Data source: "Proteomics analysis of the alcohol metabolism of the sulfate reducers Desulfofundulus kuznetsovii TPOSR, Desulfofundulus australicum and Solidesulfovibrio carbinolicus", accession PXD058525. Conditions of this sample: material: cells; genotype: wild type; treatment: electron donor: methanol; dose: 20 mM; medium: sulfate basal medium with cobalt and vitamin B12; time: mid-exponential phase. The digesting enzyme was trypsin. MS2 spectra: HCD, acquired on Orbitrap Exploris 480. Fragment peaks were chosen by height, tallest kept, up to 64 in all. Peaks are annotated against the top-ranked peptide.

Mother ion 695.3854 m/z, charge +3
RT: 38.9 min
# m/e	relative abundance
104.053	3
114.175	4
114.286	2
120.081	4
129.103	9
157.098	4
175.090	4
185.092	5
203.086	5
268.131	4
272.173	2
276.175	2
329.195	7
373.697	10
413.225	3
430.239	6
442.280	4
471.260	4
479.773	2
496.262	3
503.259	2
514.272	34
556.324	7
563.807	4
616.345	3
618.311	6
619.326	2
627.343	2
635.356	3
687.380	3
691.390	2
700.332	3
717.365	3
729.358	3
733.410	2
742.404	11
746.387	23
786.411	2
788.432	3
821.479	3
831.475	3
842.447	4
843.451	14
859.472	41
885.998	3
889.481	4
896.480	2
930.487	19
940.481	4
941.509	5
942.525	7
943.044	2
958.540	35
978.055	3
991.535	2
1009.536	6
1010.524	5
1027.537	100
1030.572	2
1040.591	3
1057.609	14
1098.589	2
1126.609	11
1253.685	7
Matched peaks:
120.081: F immonium
157.098: internal PS-CO
185.092: internal PS
272.173: y2
329.195: y3
373.697: b6^2
413.225: y7-H2O^2
430.239: b7^2
442.280: y4
471.260: b4
479.773: b8^2
514.272: y9^2
556.324: y5
563.807: y10^2
729.358: b6-NH3
742.404: y6
746.387: b6
831.475: a7
842.447: b7-NH3
843.451: y7
859.472: b7
930.487: y8
941.509: b8-NH3
958.540: b8
1009.536: y9-H2O
1027.537: y9
1040.591: b9-NH3
1057.609: b9
1126.609: y10
Putative peptide: KIDNFQLVVPSTWNLGPR
How sure: confident
Runners-up: none
Formula: C96H150N26O26
Intensity explained: 76%
Cleavages seen: 12 of 17
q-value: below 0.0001
Protein match: Periplasmic [NiFe] hydrogenase large subunit (C3Y92_13770, A0A4V0YR16)
Position in protein: 489-506
Neutral mass: 2083.134 Da
Stretches of unproven order: K1-N4, F5-Q6, P17-R18
Another precursor seems to contribute: TKGEAAVEIAAGVTTALEQAR [z=3] - y4 503.259, y5 616.345, y6 687.380, y7 788.432, y8 889.481, b12 1098.589